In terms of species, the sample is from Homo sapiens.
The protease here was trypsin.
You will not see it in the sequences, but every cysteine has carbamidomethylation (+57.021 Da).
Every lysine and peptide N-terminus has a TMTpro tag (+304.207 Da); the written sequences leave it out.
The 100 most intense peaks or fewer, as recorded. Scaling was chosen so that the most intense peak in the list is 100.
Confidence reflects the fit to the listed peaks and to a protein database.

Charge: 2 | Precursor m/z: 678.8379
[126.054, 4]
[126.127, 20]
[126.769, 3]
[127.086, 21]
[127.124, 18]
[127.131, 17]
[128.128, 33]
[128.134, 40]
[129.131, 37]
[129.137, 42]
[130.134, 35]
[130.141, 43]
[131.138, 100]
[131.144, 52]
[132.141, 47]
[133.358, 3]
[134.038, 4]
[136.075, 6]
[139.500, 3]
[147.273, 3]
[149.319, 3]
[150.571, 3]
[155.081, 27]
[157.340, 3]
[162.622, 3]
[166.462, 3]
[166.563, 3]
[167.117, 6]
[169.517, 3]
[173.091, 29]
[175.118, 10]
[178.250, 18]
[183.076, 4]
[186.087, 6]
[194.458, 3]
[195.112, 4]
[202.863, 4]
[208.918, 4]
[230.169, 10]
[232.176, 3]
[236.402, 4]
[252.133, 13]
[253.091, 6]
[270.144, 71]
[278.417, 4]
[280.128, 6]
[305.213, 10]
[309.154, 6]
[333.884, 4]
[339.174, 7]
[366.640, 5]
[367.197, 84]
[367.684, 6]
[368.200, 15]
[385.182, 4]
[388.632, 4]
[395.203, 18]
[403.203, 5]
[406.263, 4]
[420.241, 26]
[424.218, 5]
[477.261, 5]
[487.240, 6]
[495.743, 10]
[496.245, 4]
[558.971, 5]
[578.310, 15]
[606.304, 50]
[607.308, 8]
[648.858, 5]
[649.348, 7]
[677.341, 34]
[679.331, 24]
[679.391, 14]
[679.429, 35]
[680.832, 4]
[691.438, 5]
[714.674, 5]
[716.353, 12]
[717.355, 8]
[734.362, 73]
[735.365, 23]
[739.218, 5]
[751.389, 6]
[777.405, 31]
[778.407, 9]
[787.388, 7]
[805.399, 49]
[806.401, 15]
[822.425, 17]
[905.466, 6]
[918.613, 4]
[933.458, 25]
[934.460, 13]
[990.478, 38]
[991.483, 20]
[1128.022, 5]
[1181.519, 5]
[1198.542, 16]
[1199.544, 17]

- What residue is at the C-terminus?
  The residue is proline (P).

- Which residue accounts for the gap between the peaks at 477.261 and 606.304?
  The two peaks differ by 129.043; this matches glutamate (E), residue mass 129.043.

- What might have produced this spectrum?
  DGEAGAQGPPGP
Assignment confidence: high
Competing matches: none

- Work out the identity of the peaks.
  reporter at 131.14; y4 at 367.20; b5 at 734.36; y3 at 270.14; reporter at 131.14; b3 at 606.30; b6 at 805.40; reporter at 132.14; reporter at 130.14; reporter at 129.14; reporter at 128.13; b8 at 990.48; reporter at 129.13; reporter at 130.13; reporter at 128.13; a6 at 777.41; y2 at 173.09; y2-H2O at 155.08; b1 at 420.24; b7 at 933.46; b5 isotope at 735.37; b8 isotope at 991.48; reporter at 126.13; reporter at 127.12; reporter at 127.13; a3 at 578.31; b6 isotope at 806.40; y4 isotope at 368.20; y3-H2O at 252.13; b7 isotope at 934.46; b5-H2O at 716.35; intact tag at 305.21; a6 isotope at 778.41; b3 isotope at 607.31; b5-H2O isotope at 717.36; b6-H2O at 787.39; int GPPG at 309.15; int QG at 186.09; int PP-CO at 167.12; a7 at 905.47; b2 at 477.26; y5 at 424.22; int PP at 195.11

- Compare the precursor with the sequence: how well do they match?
  By calculation the m/z is 678.8394, which means an error of -2.2 ppm.